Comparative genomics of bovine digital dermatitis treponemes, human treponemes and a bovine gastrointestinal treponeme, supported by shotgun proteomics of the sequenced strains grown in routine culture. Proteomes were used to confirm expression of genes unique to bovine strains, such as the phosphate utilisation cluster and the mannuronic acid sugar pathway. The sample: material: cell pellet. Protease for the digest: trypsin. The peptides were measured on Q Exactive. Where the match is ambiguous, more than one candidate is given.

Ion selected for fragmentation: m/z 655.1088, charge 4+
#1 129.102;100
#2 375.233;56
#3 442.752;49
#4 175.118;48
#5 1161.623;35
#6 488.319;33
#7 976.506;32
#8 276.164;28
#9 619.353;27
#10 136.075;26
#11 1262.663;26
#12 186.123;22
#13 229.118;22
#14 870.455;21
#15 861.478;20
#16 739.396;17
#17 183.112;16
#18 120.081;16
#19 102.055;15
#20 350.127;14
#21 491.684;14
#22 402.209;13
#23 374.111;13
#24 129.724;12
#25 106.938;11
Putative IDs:
1. LDEGDKLVSAILTTGKDELMLVTR, 90%
Modifications: none | Formula: C113H197N29O39S | Error: +0.6 ppm | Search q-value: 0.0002 | Source protein: DNA gyrase subunit A (gyrA, A0AA87NPH2) | Location: 647-670
Annotation: Imm-E at 102.055; y1 at 175.118; int GK at 186.123; b2 at 229.118; y2 at 276.164; y3 at 375.233; y4 at 488.319; y5 at 619.353; y7 at 861.478; b8 at 870.455; y8 at 976.506; y10 at 1161.623; y11 at 1262.663